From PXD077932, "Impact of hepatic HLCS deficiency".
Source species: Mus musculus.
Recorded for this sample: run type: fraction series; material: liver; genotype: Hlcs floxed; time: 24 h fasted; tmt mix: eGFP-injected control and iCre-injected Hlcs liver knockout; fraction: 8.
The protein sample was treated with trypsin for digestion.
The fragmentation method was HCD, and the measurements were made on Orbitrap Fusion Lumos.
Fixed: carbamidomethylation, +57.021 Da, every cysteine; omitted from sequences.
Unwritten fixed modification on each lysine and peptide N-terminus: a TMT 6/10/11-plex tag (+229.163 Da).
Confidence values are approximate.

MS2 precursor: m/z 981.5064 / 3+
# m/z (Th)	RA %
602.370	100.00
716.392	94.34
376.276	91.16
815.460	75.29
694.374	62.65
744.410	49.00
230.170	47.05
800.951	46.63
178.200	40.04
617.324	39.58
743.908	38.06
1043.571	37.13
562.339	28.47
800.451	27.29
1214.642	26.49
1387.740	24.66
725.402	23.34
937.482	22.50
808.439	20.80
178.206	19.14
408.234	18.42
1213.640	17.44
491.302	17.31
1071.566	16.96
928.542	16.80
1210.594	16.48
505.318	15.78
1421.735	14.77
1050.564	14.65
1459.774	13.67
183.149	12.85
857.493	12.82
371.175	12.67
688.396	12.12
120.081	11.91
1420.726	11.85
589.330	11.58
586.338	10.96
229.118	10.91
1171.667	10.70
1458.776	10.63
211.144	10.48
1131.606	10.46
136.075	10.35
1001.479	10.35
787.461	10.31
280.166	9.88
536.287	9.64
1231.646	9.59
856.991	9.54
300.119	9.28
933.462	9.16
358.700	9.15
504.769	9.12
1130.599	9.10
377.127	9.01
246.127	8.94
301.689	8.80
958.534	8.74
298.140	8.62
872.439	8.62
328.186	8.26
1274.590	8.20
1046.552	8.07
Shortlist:
#1 GGSWVVLDSTINPLCIEM[Oxidation]YADK	0.99
Elemental formula: C125[13C]8H210N28[15N]2O40S2
Error: +0.1 ppm
Intensity explained: 52%
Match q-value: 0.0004
Protein: Acetyl-CoA carboxylase 2 (Acacb, E9Q4Z2)
Location: 2191-2212
Neutral mass: 2941.497 Da
Order taken from the database: G1-W4, I11-N12, P13-L14, C15-I16
Peak assignments: 136.075 Y immonium | 230.170 intact tag | 328.186 int VLD | 371.175 int PLC | 376.276 y1 | 491.302 y2 | 562.339 y3 | 589.330 a4 | 617.324 b4 | 688.396 a5 | 716.392 b5 | 725.402 y4 | 787.461 a6 | 808.439 y5-CH4SO | 815.460 b6 | 872.439 y5 | 928.542 b7 | 937.482 y6-CH4SO | 1001.479 y6 | 1043.571 b8 | 1050.564 y7-CH4SO | 1130.599 b9 | 1131.606 b9 isotope | 1210.594 y8-CH4SO | 1213.640 b10-H2O | 1231.646 b10 | 1274.590 y8 | 1420.726 y10-CH4SO | 1421.735 y10-CH4SO isotope | 1458.776 b12 | 1459.774 b12 isotope